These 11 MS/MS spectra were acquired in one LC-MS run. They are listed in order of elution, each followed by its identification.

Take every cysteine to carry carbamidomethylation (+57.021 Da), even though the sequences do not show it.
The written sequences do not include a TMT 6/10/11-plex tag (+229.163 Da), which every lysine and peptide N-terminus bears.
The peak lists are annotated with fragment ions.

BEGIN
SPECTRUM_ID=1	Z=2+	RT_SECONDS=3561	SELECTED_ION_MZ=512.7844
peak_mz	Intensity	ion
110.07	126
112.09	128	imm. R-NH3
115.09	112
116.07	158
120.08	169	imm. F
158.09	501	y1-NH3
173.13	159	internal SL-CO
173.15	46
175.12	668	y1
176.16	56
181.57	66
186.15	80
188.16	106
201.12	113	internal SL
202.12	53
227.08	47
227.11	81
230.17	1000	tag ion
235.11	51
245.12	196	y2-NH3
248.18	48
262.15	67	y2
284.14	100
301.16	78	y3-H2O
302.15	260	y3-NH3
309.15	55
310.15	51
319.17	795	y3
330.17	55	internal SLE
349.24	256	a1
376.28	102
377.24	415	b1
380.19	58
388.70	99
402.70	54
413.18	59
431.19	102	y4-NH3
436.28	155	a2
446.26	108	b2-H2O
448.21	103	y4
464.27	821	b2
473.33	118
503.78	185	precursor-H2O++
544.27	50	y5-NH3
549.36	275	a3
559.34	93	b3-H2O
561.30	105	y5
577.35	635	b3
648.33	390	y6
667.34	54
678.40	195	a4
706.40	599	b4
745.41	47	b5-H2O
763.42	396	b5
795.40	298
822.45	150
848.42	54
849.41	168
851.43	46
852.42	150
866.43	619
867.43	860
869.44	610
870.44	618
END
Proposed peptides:
1. FSLEGSR - high, 99%
Elemental formula: C42[13C]4H74N11[15N]O14; Precursor mass error: -0.9 ppm; Bonds covered: 6 of 6; Residues whose order the peaks leave open: none

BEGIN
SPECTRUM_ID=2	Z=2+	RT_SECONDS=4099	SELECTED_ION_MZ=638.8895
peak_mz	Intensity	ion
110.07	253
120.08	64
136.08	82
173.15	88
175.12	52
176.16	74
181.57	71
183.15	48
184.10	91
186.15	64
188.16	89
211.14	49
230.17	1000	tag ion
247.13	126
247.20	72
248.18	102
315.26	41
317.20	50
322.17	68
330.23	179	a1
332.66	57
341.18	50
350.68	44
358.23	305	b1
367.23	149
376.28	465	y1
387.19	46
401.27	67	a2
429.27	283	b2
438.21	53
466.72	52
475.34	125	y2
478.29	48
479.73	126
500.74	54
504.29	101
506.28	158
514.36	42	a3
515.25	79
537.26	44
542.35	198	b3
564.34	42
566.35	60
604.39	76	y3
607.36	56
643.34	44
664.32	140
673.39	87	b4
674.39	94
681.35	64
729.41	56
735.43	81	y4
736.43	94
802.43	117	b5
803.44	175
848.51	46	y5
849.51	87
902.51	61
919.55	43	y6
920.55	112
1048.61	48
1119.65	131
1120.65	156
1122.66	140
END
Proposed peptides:
1. QALMEVK - high, 99%
Elemental formula: C51[13C]8H103N11[15N]2O15S; Precursor mass error: +1.4 ppm; Bonds covered: 6 of 6; Residues whose order the peaks leave open: none

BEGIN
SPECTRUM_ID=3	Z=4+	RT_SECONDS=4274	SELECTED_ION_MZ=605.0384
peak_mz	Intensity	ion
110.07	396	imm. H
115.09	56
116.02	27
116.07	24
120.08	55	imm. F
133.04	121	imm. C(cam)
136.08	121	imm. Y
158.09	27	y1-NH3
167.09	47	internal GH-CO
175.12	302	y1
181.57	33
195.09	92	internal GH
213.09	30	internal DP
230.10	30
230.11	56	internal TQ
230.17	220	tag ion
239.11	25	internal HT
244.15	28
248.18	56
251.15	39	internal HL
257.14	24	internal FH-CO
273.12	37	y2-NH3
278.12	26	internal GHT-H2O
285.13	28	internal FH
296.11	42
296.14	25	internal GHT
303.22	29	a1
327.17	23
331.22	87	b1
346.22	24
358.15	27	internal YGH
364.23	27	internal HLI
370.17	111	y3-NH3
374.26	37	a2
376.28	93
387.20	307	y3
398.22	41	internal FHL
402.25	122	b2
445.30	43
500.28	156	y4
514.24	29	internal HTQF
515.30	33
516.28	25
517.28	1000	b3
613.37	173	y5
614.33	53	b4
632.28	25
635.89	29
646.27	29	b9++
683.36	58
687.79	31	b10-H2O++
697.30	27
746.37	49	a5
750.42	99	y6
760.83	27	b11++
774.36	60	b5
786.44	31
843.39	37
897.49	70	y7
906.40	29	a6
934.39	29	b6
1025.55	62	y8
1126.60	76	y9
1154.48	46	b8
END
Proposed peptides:
1. TADPCCYGHTQFHLIPDR - high, 99%
Elemental formula: C102[13C]4H158N29[15N]O31S2; Precursor mass error: -0.4 ppm; Bonds covered: 15 of 17; Residues whose order the peaks leave open: Y7-G8, P16-D17

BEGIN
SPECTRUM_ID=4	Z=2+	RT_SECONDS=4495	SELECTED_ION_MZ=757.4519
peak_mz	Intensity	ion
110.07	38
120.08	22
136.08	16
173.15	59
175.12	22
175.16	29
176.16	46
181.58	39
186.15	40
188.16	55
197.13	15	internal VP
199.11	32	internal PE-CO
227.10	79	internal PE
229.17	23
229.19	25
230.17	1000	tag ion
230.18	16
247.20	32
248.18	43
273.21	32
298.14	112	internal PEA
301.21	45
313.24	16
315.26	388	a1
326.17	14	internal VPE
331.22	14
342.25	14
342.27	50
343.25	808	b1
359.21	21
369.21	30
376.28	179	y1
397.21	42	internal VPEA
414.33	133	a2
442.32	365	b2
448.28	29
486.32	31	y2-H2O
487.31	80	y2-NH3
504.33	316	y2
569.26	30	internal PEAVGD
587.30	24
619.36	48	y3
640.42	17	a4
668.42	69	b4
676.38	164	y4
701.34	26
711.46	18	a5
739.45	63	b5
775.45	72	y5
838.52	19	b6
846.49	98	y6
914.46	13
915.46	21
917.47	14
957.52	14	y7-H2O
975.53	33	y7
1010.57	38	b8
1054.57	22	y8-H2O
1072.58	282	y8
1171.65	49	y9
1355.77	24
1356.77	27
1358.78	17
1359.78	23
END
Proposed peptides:
1. LVPEAVGDQK - high, 99%
Elemental formula: C62[13C]8H118N14[15N]2O20; Precursor mass error: -1.6 ppm; Bonds covered: 9 of 9; Residues whose order the peaks leave open: none

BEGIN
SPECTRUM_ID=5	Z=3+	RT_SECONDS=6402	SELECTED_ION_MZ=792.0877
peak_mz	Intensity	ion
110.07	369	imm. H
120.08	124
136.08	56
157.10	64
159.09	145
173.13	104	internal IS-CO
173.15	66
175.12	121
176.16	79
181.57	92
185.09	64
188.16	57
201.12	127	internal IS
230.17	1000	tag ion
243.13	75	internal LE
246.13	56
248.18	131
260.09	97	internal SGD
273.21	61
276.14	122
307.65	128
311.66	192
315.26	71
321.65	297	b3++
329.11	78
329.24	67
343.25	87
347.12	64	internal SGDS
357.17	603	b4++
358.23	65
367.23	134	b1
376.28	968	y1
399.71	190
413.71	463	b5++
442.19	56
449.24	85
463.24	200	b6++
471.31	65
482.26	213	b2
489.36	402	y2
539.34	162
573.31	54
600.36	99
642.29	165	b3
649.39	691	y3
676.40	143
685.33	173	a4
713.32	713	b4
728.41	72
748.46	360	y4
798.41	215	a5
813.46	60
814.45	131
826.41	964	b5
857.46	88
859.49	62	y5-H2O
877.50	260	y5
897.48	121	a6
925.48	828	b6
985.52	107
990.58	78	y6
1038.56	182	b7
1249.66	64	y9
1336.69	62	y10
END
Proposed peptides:
1. HDCALVISGDSLEVCLK - high, 99%
Elemental formula: C96[13C]8H174N24[15N]2O32S2; Precursor mass error: -1.1 ppm; Bonds covered: 14 of 16; Residues whose order the peaks leave open: G9-S11

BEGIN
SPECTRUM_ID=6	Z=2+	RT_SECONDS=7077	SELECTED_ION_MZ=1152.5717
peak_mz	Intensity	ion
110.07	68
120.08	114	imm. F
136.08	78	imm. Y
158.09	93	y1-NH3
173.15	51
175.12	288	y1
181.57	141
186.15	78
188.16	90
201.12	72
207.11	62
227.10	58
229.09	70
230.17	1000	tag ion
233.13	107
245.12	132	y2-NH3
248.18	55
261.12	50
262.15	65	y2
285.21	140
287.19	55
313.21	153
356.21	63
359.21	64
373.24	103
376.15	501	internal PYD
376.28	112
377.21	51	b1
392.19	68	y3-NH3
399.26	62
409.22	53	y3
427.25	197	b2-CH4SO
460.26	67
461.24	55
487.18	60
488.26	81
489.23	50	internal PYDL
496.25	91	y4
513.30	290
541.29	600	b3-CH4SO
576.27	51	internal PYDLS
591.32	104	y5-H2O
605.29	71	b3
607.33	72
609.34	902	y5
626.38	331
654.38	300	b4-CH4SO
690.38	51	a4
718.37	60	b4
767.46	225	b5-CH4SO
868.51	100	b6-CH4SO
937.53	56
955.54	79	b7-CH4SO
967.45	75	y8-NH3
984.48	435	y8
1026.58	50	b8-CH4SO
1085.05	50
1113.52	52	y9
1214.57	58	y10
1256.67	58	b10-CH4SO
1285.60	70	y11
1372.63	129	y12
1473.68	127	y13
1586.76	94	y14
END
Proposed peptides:
1. M[Oxidation]NNILTSATEPYDLSFSR - high, 99%
Elemental formula: C97[13C]4H159N24[15N]O34S; Precursor mass error: -0.8 ppm; Bonds covered: 14 of 17; Residues whose order the peaks leave open: P11-D13

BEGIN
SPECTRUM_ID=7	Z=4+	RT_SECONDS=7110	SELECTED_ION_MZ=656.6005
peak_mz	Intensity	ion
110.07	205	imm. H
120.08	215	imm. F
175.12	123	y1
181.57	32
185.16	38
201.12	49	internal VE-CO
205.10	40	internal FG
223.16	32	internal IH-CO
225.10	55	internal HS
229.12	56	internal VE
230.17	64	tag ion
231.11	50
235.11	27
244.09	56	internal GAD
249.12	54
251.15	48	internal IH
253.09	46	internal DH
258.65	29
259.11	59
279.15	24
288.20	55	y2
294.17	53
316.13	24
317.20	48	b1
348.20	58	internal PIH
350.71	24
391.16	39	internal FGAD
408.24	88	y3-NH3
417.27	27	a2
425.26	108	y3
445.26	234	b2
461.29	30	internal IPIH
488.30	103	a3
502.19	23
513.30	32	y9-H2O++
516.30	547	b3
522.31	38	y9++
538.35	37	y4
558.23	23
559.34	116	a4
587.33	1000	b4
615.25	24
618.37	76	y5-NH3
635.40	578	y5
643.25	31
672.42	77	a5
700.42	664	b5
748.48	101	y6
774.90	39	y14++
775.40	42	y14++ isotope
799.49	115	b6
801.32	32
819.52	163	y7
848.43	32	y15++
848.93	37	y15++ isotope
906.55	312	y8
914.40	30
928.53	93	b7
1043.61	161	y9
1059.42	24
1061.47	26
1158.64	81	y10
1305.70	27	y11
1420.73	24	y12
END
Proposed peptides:
1. SQAALVEFGADFDHSAIPIHIR - high, 99%
Elemental formula: C116[13C]4H184N31[15N]O34; Precursor mass error: -1.1 ppm; Bonds covered: 20 of 21; Residues whose order the peaks leave open: G9-A10

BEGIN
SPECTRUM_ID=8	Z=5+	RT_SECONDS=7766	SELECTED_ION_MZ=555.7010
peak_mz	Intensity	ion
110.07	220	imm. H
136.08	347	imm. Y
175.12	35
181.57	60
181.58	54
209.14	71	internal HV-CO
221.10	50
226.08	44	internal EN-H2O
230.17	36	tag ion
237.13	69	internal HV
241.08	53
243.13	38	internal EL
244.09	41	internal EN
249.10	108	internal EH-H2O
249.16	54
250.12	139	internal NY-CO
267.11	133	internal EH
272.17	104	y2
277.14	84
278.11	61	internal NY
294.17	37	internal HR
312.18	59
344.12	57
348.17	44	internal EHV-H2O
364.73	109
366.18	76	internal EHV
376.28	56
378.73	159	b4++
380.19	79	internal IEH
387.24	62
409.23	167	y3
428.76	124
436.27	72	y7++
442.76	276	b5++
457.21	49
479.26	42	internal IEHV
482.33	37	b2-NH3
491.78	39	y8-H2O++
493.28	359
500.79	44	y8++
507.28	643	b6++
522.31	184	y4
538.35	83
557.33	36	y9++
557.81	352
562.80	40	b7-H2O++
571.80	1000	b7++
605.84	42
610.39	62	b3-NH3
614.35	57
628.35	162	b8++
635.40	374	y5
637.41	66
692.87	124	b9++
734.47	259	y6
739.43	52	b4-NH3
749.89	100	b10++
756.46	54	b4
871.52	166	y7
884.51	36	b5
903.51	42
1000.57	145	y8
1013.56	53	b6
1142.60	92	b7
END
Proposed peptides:
1. RLQEQEELENYIEHVLLHRP - high, 99%
Elemental formula: C120[13C]4H197N34[15N]O37; Precursor mass error: -1.0 ppm; Bonds covered: 15 of 19; Residues whose order the peaks leave open: R1-E4, R19-P20

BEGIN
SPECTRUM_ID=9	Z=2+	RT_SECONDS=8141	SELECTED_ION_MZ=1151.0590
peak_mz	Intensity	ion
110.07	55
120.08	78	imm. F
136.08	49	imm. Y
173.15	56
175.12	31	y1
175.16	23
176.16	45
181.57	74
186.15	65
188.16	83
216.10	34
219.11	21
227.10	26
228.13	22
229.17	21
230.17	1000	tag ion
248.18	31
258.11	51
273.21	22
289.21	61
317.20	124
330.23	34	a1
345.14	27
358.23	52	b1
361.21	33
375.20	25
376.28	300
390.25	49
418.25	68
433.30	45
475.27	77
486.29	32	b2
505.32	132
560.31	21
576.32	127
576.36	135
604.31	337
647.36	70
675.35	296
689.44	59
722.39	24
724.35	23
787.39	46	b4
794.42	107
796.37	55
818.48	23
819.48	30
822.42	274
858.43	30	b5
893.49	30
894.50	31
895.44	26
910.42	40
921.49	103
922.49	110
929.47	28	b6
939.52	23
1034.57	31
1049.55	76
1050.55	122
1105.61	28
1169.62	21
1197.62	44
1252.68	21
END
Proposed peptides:
1. QQWDAAIYFM[Oxidation]EEALQGR - fairly high, 90%
Elemental formula: C100[13C]4H154N25[15N]O31S; Precursor mass error: -2.8 ppm; Bonds covered: 6 of 16; Residues whose order the peaks leave open: W3-D4, I7-G16
Another precursor seems to contribute: STGEAFVQFASQEIAEK, charge 2, m/z 1150.61; its peaks: y1 376.28, b2 418.25, b3 475.27, y2 505.32, y3 576.36, b4 604.31, b5 675.35, y4 689.44, y5 818.48, b6 822.42, b7 921.49, b8 1049.55

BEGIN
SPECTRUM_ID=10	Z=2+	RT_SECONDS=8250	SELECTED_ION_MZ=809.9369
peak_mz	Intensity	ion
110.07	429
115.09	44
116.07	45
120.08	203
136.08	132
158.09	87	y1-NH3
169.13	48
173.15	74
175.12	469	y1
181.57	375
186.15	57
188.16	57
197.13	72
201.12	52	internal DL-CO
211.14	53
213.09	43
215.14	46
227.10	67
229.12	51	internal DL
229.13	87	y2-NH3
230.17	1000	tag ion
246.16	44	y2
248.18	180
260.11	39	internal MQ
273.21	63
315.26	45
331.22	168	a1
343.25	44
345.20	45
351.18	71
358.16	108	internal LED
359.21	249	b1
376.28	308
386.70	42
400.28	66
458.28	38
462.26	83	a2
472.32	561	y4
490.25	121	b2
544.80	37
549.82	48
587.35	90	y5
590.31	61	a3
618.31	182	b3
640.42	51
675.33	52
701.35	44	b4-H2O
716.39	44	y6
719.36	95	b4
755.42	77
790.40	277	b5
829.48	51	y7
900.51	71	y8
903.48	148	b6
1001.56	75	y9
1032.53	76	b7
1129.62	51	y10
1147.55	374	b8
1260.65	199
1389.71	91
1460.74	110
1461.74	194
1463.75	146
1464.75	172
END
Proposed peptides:
1. EMQTALEDLLAR - high, 99%
Elemental formula: C66[13C]4H120N17[15N]O23S; Precursor mass error: -0.4 ppm; Bonds covered: 10 of 11; Residues whose order the peaks leave open: none

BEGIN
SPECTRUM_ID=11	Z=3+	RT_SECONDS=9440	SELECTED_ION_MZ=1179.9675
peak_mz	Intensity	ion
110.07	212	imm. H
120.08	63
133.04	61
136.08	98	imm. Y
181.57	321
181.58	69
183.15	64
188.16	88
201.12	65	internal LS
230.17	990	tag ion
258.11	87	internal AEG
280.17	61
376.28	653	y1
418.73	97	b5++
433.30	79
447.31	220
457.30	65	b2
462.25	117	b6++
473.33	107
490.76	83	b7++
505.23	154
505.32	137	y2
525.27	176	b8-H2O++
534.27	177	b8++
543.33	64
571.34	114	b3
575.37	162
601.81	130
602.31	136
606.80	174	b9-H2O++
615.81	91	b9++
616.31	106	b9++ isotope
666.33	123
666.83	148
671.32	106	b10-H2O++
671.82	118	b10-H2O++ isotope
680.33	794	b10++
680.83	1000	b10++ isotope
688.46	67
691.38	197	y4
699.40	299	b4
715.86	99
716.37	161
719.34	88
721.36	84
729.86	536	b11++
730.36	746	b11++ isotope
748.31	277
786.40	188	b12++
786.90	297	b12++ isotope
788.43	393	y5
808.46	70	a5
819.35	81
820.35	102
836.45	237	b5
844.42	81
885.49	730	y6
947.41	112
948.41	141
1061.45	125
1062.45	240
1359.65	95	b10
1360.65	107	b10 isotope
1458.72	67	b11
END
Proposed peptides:
1. NLNQHSGSYEVIVAEGEALLLSVPPGEEK - high, 99%
Elemental formula: C151[13C]8H255N37[15N]2O51; Precursor mass error: +1.1 ppm; Bonds covered: 16 of 28; Residues whose order the peaks leave open: N1-L2, V13-V23, G26-E27
Another precursor seems to contribute: CDQDAQNPLSAGLQGACLM[Oxidation]ETVELLQAK, charge 3, m/z 1178.93; its peaks: y2 447.31, b2 505.23, y3 575.37, y4 688.46, b4 748.31, b5 819.35, b6 947.41, b7 1061.45

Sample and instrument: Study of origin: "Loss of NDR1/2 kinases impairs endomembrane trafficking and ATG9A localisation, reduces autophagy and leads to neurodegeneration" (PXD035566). Sample from Mus musculus. The study asks how loss of the kinases NDR1 and NDR2 in neurons affects brain proteostasis, endocytosis and autophagy. Hippocampi from five neuron-specific Ndr1/2 double knockout mice and five control littermates at postnatal day 20 were TMT 10-plex labelled and analysed for total proteome and phosphoproteome. Only two runs are deposited: one high-pH fraction of the total proteome acquired with two fragmentation methods. Recorded for this sample: strain: C57BL/6J background; material: hippocampus; time: postnatal day 20; extract: total proteome (phospho-enrichment flow-through), high-pH reversed-phase fraction; tmt mix: 5 control and 5 Ndr1/2 double knockout hippocampi; fraction: high-pH fraction 4. Digestion protease: trypsin. Recorded with HCD fragmentation (instrument: Orbitrap Eclipse).